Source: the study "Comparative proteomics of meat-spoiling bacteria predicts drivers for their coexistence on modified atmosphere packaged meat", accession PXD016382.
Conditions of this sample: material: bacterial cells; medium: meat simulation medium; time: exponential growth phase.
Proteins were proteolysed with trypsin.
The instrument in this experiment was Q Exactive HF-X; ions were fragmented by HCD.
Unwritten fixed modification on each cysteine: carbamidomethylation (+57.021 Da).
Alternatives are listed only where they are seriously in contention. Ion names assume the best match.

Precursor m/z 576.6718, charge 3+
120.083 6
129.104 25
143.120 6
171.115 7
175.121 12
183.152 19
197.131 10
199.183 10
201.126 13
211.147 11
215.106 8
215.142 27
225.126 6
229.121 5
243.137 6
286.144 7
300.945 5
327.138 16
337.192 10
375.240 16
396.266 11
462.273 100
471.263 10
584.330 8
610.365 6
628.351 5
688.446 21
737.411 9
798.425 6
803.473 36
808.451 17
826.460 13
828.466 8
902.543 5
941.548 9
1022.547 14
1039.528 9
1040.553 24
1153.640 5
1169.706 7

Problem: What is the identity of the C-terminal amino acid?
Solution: Arginine (R).

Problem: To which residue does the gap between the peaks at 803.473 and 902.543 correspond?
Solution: The two peaks differ by 99.070; this matches valine (V), residue mass 99.068.

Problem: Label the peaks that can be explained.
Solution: 175.121 y1 +R; 375.240 y3 +SL; 462.273 y4 +S; 688.446 y6 +LI; 803.473 y7 +D; 902.543 y8 +V; 1169.706 y11 +PVA; 243.137 b2 +EL; 826.460 b8; 1040.553 b10 +VD; 1153.640 b11 +L; 225.126 b2-H2O; 737.411 b7-H2O; 808.451 b8-H2O; 1022.547 b10-H2O; 215.142 a2; 143.120 internal LG-CO; 171.115 internal LG; 197.131 internal PV; 201.126 internal IS; 215.106 internal VD; 229.121 internal DL; 286.144 internal AVD; 396.266 internal KPVA

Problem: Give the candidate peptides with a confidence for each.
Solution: {"ELGMKPVAVDLISSLR": "99%"}